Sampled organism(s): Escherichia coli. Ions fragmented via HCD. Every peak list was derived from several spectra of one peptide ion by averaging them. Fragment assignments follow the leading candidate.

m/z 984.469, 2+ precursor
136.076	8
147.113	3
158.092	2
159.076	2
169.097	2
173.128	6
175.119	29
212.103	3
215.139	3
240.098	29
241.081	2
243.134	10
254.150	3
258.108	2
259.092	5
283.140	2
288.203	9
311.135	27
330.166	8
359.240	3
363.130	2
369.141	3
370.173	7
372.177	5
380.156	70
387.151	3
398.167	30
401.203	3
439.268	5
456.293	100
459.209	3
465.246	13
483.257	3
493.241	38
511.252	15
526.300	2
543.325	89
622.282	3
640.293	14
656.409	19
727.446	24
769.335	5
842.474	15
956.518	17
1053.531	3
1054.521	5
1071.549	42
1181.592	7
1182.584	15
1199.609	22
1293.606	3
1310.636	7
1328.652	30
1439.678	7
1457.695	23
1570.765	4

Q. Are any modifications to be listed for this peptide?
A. Yep: cyclisation to pyroglutamate on Q1 and deamidation on N9.

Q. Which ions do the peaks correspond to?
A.
* 158.092 = y1-NH3
* 159.076 = internal AS
* 169.097 = internal PA
* 175.119 = y1
* 212.103 = a2
* 215.139 = internal LE-CO
* 240.098 = b2
* 241.081 = internal EE-H2O
* 243.134 = internal LE
* 258.108 = internal EQ
* 259.092 = internal EE
* 283.140 = a3
* 288.203 = y2
* 311.135 = b3
* 330.166 = internal SLE
* 359.240 = y3
* 369.141 = internal EEQ-H2O
* 370.173 = a4
* 372.177 = internal LEE
* 380.156 = b4-H2O
* 387.151 = internal EEQ
* 398.167 = b4
* 401.203 = internal ASLE
* 439.268 = y4-NH3
* 456.293 = y4
* 459.209 = internal SLEE
* 483.257 = a5
* 493.241 = b5-H2O
* 511.252 = b5
* 526.300 = y5-NH3
* 543.325 = y5
* 622.282 = b6-H2O
* 640.293 = b6
* 656.409 = y6
* 727.446 = y7
* 769.335 = b7
* 842.474 = y8
* 956.518 = y9
* 1053.531 = y10-H2O
* 1054.521 = y10-NH3
* 1071.549 = y10
* 1181.592 = y11-H2O
* 1182.584 = y11-NH3
* 1199.609 = y11
* 1310.636 = y12-H2O
* 1328.652 = y12
* 1439.678 = y13-H2O
* 1457.695 = y13
* 1570.765 = y14

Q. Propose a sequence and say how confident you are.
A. Q(pyro)QASLEEQN(deam)NDALSPAIR
Posterior probability: 0.90
Could also be: Q(pyro)QASLEEQNN(deam)DALSPAIR [0.05]
The fragments leave the site open.

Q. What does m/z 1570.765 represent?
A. m/z: 1570.765 | Ion: y14 | Description: the last 14 residues (LEEQNNDALSPAIR), charge 1+